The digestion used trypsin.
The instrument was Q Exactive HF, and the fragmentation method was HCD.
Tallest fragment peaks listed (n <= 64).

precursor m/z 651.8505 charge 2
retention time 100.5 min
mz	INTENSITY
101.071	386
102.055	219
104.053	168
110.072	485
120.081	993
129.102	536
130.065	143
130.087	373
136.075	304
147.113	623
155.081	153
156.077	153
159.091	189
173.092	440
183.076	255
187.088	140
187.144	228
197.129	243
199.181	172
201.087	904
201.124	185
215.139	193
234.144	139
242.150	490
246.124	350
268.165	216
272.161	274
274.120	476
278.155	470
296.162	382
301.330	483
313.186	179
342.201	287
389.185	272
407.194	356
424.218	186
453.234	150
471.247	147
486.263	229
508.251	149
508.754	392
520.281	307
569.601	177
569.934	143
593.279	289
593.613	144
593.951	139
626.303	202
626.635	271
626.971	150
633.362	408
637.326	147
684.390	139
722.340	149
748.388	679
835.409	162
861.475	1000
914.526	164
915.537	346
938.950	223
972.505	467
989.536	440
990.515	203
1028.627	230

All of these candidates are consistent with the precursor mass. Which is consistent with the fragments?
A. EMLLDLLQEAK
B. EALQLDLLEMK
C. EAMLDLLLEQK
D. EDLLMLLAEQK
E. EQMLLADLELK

Answer B: EALQLDLLEMK. The counts of b and y ions that match are 1 for A, 9 for B, 2 for C, 2 for D and 1 for E.

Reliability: 0.99
Interpreted peaks: 861.475 [y7], 201.087 [b2], 748.388 [y6], 147.113 [y1], 129.102 [y1-H2O], 242.150 [internal LQ], 278.155 [y2], 972.505 [y8-NH3], 173.092 [a2], 989.536 [y8], 633.362 [y5], 101.071 [Q immonium], 296.162 [b3-H2O], 130.087 [y1-NH3], 407.194 [y3], 520.281 [y4], 342.201 [internal LDL], 389.185 [y3-H2O], 183.076 [b2-H2O], 486.263 [y8-H2O^2], 102.055 [a1], 424.218 [b4-H2O], 313.186 [internal ALQ], 104.053 [M immonium], 471.247 [internal DLLE]